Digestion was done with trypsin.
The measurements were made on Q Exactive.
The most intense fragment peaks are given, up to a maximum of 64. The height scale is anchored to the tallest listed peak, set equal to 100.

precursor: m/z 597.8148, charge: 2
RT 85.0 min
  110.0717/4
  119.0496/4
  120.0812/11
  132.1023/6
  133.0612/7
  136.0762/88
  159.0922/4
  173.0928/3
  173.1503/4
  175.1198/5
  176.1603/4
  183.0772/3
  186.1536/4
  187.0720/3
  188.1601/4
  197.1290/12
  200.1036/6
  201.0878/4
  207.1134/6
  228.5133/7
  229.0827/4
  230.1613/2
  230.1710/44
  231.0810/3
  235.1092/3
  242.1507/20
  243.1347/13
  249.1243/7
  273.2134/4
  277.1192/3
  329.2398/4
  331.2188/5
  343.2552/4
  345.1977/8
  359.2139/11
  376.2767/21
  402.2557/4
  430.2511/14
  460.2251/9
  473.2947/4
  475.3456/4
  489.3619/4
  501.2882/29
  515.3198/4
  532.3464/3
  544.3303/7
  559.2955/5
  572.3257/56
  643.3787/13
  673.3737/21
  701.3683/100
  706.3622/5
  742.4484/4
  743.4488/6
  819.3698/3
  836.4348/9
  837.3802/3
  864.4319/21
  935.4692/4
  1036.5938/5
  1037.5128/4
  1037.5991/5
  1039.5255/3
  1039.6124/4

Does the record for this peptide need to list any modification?
Yes, it bears a TMT 6/10/11-plex tag on the N-terminus.

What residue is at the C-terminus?
Leucine or isoleucine, written L/I.

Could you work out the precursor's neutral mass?
First m/z − 1.00728, then × 2: 1193.615 Da.

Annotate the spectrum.
132.10: y(1); 136.08: Y immonium; 173.09: internal AE-28; 183.08: internal AE-18; 200.10: internal AQ; 201.09: internal AE; 207.11: internal YA-28; 230.17: whole tag; 235.11: internal YA; 242.15: y(2)-18; 243.13: y(2)-17; 331.22: a(1); 359.21: b(1); 402.26: a(2); 430.25: b(2); 473.29: a(3); 501.29: b(3); 544.33: a(4); 572.33: b(4); 673.37: a(5); 701.37: b(5); 836.43: a(6); 864.43: b(6); 935.47: b(7)

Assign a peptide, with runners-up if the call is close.
(tmt)-EAAAEYAQL
Estimated confidence: 99%
Could also be: none found

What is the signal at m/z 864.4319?
The m/z 864.4319 peak is b(6), meaning the first 6 residues (EAAAEY), charge 1+.